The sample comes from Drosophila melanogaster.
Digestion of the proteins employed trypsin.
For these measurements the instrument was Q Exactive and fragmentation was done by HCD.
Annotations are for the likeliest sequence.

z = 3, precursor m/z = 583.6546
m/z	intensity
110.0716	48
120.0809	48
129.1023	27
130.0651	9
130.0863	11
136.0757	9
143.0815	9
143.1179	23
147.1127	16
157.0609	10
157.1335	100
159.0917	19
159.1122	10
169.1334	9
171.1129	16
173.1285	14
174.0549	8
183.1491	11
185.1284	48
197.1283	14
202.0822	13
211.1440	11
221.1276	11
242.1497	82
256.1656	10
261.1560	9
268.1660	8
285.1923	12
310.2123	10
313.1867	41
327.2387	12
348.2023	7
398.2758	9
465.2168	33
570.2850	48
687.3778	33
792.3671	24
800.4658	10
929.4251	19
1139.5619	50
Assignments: 110.0716 -> imm H, 129.1023 -> y1-H2O, 130.0863 -> y1-NH3, 143.0815 -> AA internal, 143.1179 -> LG-CO internal, 147.1127 -> y1, 157.1335 -> a2, 171.1129 -> LG internal, 183.1491 -> IP-CO internal, 185.1284 -> b2, 211.1440 -> IP internal, 242.1497 -> b3, 256.1656 -> LAA internal, 261.1560 -> y2, 313.1867 -> GLAA internal, 348.2023 -> PLH internal, 465.2168 -> y8^2, 570.2850 -> y10^2, 792.3671 -> y7, 929.4251 -> y8, 1139.5619 -> y10
Top hit: ALGLAAIPLHGQMSQNK [90%]
Mods: none | Elemental formula: C76H129N23O22S | Monoisotopic mass: 1747.9403 Da | Matched intensity: 71% | Backbone bonds with an ion: 7 of 16 | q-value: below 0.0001 | Protein match: ATP-dependent RNA helicase DDX47 (pths, Q9VIF6) | Protein positions: 322-338 | Order not shown by the fragments: A1-L2, L4-I7, P8-L9, G11-Q15